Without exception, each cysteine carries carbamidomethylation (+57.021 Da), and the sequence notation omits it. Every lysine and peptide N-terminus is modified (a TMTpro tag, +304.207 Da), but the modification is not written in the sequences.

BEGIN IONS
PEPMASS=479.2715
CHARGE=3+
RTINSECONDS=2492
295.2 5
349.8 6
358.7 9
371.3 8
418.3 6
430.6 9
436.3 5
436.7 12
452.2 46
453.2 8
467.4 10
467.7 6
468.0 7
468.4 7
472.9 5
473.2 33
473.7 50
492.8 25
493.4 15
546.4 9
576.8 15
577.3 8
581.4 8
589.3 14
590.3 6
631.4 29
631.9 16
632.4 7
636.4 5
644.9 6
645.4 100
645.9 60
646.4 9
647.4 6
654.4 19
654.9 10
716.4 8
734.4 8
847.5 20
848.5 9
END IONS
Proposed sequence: LQTSLHPAHQ
Certainty: 99%
PTMs: only the fixed ones; Molecular formula: C57[13C]7H103N17[15N]2O18; Calculated mass: 1434.7904 Da; Precursor error: +1.6 ppm; Intensity explained: 54%; Neutral mass: 1434.793 Da
Peak labels:
452.2,y4
589.3,y5
295.2,y5^2+
418.3,b1
546.4,b2
734.4,b4
847.5,b5
492.8,b6^2+
576.8,b8^2+
645.4,b9^2+
436.7,y8-H2O^2+
716.4,b4-H2O
636.4,b9-H2O^2+
473.7,prec-H2O^3+
453.2,y4 iso1
590.3,y5 iso1
848.5,b5 iso1

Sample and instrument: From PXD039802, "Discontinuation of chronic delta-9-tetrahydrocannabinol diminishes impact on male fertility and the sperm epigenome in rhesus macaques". Material from Macaca mulatta was analysed. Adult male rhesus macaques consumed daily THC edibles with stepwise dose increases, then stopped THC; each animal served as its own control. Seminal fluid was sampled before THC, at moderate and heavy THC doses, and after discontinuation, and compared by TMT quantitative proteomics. The sample: run type: fraction series; material: seminal fluid; mixed conditions: pre-THC, moderate THC, heavy THC and post-discontinuation samples plus pooled reference. For digestion, trypsin was used. The spectra were recorded on Orbitrap Fusion. Fragment masses are of low resolution, good to about 0.5 m/z.